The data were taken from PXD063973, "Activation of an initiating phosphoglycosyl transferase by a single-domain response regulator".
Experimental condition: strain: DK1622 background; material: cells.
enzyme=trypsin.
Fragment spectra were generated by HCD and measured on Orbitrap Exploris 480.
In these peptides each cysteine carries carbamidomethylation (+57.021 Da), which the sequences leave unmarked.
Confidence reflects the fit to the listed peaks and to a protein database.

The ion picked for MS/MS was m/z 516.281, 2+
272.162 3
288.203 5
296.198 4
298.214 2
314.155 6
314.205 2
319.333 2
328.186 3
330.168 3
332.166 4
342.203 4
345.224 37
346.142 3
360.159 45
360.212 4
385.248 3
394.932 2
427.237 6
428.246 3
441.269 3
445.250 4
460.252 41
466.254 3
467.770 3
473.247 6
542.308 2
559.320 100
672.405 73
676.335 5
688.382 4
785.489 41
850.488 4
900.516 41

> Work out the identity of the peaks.
m/z 559.320: y5
m/z 672.405: y6
m/z 360.159: b3
m/z 900.516: y8
m/z 460.252: y4
m/z 785.489: y7
m/z 345.224: y3
m/z 473.247: b4
m/z 342.203: int(DLL)
m/z 332.166: a3
m/z 445.250: a4
m/z 441.269: int(DLLV)
m/z 328.186: int(LVD)

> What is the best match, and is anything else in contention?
{"MDLLVDLGR": "99%"}

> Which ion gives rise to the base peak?
The peak at m/z 559.320 is assigned to y5, which represents the last 5 residues (VDLGR), charge 1+.